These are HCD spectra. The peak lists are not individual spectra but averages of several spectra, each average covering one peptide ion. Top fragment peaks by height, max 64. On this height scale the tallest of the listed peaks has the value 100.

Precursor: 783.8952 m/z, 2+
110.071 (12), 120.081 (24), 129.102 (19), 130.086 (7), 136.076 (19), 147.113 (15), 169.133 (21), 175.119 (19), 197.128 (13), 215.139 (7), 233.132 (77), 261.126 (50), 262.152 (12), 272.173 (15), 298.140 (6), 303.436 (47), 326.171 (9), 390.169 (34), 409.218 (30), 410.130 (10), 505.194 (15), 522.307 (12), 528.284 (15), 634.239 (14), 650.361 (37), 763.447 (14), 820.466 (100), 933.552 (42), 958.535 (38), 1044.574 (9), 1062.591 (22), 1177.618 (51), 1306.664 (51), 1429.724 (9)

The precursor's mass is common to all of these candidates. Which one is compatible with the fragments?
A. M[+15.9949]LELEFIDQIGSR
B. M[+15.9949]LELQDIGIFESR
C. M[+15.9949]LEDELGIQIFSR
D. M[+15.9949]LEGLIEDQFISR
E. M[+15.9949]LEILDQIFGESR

Result: C, M[+15.9949]LEDELGIQIFSR.

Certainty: very strong
Interpreted peaks: {"Imm-F": 120.081, "y1": 175.119, "b2-CH4SO": 197.128, "a2": 233.132, "b2": 261.126, "y2": 262.152, "b3-CH4SO": 326.171, "b3": 390.169, "y3": 409.218, "b4": 505.194, "y4": 522.307, "b5": 634.239, "y5": 650.361, "y6": 763.447, "y7": 820.466, "y8": 933.552, "y9-H2O": 1044.574, "y9": 1062.591, "y10": 1177.618, "y11": 1306.664}